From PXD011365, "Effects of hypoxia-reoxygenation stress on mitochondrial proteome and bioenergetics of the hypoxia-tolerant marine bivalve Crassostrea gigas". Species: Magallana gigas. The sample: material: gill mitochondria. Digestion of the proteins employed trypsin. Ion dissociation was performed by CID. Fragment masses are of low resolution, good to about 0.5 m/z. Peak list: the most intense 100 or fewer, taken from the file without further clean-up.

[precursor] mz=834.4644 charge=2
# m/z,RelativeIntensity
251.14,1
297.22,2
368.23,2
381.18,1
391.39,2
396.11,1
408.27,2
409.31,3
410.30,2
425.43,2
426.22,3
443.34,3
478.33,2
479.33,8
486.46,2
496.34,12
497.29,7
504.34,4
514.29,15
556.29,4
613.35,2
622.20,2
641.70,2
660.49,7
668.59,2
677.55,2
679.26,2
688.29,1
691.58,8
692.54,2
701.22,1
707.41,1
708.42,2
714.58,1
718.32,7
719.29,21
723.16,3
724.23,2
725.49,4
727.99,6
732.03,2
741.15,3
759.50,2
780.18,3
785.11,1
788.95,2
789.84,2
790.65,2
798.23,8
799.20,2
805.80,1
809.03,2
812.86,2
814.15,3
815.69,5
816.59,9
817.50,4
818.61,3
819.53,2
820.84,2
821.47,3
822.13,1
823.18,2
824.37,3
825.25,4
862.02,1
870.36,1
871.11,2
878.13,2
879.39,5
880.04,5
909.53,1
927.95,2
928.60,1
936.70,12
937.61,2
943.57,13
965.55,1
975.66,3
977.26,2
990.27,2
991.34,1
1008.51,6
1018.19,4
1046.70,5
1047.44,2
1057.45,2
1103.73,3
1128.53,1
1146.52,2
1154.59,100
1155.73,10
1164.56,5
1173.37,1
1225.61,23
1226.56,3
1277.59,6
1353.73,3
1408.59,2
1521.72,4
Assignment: GGVTQAPNPSVGVIMIK [99%]
Mods: none
Elemental formula: C73H126N20O22S
Calculated monoisotopic mass: 1666.9076 Da
Error: +4.0 ppm
Matched intensity: 55%
Bonds covered: 11 of 16
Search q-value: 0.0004
Precursor neutral mass: 1666.914 Da
Peak identities:
- 504.34: y4
- 660.49: y6
- 759.50: y7
- 943.57: y9
- 1154.59: y11
- 1225.61: y12
- 1353.73: y13
- 677.55: y13++
- 727.99: y14++
- 443.34: b5
- 514.29: b6
- 725.49: b8
- 1008.51: b11
- 1164.56: b13
- 1277.59: b14
- 1408.59: b15
- 1521.72: b16
- 426.22: b5-NH3
- 496.34: b6-H2O
- 708.42: b8-NH3
- 1047.44: b12-H2O
- 719.29: y14-H2O++ or y14-NH3++
- 1155.73: y11 M+1
- 1226.56: y12 M+1